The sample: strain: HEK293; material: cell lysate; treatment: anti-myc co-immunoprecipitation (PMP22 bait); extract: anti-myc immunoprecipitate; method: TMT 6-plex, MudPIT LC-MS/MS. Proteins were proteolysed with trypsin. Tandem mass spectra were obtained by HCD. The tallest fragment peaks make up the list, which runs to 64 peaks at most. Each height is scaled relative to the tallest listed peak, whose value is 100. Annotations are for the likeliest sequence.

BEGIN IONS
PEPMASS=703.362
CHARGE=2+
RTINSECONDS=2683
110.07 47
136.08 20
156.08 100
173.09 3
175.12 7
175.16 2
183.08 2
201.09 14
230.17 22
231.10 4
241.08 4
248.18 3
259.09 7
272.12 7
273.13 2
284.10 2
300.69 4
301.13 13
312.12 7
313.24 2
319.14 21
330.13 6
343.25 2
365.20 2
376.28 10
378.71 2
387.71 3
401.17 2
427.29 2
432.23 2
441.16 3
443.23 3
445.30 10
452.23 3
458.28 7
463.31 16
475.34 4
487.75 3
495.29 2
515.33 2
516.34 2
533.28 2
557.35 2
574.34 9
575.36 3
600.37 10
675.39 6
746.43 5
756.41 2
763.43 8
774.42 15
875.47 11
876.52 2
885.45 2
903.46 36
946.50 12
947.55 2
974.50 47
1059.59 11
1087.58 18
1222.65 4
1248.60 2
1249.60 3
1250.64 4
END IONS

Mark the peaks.
y1+ +K(tmt) at 376.28 | y2+ +S at 463.31 | y3+ +H at 600.37 | y4+ +Y at 763.43 | y5+ +L at 876.52 | y6+ +A at 947.55 | b2+ +EE at 259.09 | b3+ +A at 330.13 | y2-H2O+ at 445.30 | b2-H2O+ at 241.08 | b3-H2O+ at 312.12 | b4-H2O+ at 441.16 | a2+ at 231.10 | int(AEA) at 272.12 | int(EAEA) at 401.17 | imm. H at 110.07 | imm. Y at 136.08 | cleaved tag at 230.17

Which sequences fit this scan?
- EEAEALYHSK(tmt) (very high, 99%)